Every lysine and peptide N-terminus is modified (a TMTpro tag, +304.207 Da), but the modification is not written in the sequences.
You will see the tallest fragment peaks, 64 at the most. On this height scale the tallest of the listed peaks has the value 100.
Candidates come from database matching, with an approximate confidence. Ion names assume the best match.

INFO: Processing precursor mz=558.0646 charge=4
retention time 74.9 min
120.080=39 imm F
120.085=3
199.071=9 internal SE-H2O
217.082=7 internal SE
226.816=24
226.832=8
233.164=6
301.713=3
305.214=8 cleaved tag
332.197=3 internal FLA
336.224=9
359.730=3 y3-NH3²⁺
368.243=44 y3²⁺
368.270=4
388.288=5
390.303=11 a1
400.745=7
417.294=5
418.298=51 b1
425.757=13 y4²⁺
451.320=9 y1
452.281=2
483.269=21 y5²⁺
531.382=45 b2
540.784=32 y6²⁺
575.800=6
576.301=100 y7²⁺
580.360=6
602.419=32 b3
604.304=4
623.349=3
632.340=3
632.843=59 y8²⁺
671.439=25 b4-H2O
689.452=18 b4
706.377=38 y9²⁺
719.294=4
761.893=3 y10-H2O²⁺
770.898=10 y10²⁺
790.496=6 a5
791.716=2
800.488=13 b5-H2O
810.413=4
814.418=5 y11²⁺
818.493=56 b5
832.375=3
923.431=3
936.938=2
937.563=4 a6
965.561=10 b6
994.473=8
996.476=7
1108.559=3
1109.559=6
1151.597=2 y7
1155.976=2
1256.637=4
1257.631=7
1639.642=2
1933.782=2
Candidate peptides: {"IIASEFLADDDQRK": "high, 99%"}
Modified residues: only the fixed ones
Molecular formula: C86[13C]14H163N21[15N]4O31
Theoretical neutral mass: 2228.2298 Da
Bonds covered: 12 of 13
Observed mass: 2228.229 Da
Order not fixed by the main ion series: Q12-R13

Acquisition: enzyme=trypsin. Acquisition instrument: Orbitrap Fusion Lumos.